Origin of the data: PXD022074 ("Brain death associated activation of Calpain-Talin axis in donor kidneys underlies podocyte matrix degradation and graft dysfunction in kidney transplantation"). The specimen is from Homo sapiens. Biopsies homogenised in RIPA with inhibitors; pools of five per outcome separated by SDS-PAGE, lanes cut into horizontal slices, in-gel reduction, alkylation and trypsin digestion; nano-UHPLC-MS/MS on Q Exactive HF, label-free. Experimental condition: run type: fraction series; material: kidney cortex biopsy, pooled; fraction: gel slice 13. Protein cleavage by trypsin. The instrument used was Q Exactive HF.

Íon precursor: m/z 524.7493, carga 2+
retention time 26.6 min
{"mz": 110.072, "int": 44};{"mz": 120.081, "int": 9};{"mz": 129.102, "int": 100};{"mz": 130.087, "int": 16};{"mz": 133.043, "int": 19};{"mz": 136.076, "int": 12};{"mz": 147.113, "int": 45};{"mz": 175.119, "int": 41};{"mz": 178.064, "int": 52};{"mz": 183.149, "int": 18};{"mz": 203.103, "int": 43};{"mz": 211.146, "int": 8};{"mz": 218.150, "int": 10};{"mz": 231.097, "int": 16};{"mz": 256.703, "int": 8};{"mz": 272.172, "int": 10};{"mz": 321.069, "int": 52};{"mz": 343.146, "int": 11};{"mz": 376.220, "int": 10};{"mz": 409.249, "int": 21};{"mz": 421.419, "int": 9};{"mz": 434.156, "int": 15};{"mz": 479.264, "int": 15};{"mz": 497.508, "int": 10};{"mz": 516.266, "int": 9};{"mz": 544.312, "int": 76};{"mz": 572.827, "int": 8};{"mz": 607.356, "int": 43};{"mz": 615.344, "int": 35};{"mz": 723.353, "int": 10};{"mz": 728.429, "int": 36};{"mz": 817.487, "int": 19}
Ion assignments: 147.113 y(1); 218.150 y(2); 376.220 y(4); 544.312 y(6); 615.344 y(7); 728.429 y(8); 321.069 b(2); 434.156 b(3); 129.102 y(1)-H2O; 130.087 y(1)-NH3; 133.043 a(1)
Sequence: C[Carbamidomethyl]C[Carbamidomethyl]LAPASAAK
Confidence: 99%
Calculated monoisotopic mass: 1047.4841 Da | Matched intensity: 50% | Bond coverage: 6 of 9 | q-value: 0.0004 | Source protein: Threonine synthase-like 2 (THNSL2, Q86YJ6) | Protein positions: 414-423 | Observed mass: 1047.484 Da